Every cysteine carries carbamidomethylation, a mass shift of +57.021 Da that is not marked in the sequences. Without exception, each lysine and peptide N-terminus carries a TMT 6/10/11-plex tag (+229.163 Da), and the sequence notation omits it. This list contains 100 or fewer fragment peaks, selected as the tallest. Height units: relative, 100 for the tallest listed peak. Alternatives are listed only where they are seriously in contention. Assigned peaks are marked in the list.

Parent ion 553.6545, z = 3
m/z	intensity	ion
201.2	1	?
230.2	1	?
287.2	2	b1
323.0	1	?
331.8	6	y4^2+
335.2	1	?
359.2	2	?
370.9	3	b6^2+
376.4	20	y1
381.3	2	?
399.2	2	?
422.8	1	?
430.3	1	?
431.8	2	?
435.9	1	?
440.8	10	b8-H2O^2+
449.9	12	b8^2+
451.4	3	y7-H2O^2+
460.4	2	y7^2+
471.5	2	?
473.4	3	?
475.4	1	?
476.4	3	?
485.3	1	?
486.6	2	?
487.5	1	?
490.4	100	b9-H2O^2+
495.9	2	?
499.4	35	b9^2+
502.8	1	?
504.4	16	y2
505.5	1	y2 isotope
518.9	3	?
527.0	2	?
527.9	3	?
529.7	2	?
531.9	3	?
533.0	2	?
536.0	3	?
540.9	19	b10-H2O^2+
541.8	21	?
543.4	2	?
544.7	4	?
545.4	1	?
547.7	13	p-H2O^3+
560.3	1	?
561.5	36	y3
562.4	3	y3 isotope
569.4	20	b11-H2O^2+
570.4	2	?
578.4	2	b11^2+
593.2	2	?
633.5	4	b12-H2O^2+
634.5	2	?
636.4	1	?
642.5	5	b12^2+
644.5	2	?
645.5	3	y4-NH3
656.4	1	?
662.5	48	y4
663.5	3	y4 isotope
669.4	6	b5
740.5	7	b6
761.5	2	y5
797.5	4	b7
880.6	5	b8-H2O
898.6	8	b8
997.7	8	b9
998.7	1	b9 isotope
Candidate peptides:
1) GPGEVAGTVTGQK: 99%
Chemical formula: C66[13C]8H125N17[15N]2O23
Error: +0.7 ppm
Explained intensity: 82%
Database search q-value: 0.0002
From protein: N(6)-adenosine-methyltransferase catalytic subunit METTL3 (METTL3, Q86U44)
Protein's organism: Homo sapiens
Neutral mass: 1657.942 Da
Residues the ladder does not order: P2-V5

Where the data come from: The sample derives from Homo sapiens. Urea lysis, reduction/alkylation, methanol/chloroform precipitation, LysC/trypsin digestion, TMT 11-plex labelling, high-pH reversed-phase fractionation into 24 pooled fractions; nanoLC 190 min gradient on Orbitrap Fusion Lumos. Recorded for this sample: run type: fraction series; strain: Jurkat; material: cells; health: T-cell acute lymphoblastic leukemia cell line; time: 4 hours; tmt channels: vehicle (DMSO) x3, ALV1 1 µM, ALV2 1 µM; fraction: 20. enzyme=trypsin. Setup: Orbitrap Fusion Lumos, CID. MS2 resolution: low (0.5 m/z tolerance).